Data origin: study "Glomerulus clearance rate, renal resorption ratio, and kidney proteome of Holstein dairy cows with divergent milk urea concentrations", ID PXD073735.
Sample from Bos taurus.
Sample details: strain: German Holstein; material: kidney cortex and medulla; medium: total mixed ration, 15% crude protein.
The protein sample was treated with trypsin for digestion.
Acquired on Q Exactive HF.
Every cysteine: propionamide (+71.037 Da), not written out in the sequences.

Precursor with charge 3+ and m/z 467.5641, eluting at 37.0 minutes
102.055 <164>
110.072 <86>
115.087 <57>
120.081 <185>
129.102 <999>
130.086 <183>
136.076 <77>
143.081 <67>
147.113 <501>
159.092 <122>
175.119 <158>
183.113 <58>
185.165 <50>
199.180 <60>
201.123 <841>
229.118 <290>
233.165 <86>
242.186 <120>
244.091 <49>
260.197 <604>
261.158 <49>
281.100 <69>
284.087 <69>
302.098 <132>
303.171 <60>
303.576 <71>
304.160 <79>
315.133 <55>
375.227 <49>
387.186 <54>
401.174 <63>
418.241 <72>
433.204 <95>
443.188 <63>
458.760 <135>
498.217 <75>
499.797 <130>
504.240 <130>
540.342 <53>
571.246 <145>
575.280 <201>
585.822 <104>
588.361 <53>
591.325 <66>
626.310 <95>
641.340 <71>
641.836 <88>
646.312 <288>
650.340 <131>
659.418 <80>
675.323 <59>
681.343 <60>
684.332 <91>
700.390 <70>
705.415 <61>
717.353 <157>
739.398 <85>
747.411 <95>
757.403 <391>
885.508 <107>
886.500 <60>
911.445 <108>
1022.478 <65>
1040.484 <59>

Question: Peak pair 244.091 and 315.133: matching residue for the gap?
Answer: Gap of 71.042 observed, consistent with residue mass 71.037 for alanine (A).

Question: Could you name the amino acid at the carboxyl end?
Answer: Arginine, symbol R.

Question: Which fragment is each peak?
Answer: 175.119 = y1 +R, 304.160 = y2 +E, 433.204 = y3 +E, 504.240 = y4 +A, 575.280 = y5 +A, 646.312 = y6 +A, 717.353 = y7 +A, 244.091 = b2 +DQ, 315.133 = b3 +A, 443.188 = b4 +Q, 571.246 = b5 +Q, 684.332 = b6 +L, 102.055 = imm. E

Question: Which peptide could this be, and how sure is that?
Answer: DQAQQLAAAAEER, confident, 99%

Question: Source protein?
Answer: Nuclear mitotic apparatus protein 1 (NUMA1, A0ABI0P0E9), residues 579 to 591.

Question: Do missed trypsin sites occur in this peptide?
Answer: None were missed.

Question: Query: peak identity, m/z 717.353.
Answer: Ion: y7. m/z: 717.353. Corresponds to the last 7 residues (AAAAEER), charge 1+.